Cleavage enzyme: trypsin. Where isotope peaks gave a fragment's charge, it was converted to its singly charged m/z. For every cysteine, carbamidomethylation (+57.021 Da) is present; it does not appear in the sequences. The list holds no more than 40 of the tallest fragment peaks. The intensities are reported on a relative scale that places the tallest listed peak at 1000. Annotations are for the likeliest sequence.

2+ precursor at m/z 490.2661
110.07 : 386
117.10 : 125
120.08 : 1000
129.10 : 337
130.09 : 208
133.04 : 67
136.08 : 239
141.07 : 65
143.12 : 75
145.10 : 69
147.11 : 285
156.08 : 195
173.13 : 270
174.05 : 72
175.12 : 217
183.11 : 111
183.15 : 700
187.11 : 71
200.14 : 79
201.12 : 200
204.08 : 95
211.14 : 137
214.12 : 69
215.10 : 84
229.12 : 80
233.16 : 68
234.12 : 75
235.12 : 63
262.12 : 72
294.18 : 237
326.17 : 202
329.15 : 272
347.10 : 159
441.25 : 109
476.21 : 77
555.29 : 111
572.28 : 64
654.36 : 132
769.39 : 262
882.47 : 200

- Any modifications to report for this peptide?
  No, nothing to report.

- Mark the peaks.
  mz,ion
147.11,y1 +K
294.18,y2 +F
441.25,y3 +F
555.29,y4 +N
654.36,y5 +V
769.39,y6 +D
882.47,y7 +L
211.14,b2 +PL
326.17,b3 +D
129.10,y1-18
130.09,y1-17
183.15,a2
187.11,internal DV-28
201.12,internal LD-28
214.12,internal VN
215.10,internal DV
229.12,internal LD
234.12,internal NF-28
262.12,internal NF
329.15,internal DVN
476.21,internal DVNF
120.08,F immonium

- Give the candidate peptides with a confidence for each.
  1. PLDVNFFK [99%]

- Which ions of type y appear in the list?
  y1, y2, y3, y4, y5, y6 and y7.

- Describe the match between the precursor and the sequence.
  Theory gives m/z 490.2660; the error is then +0.2 ppm.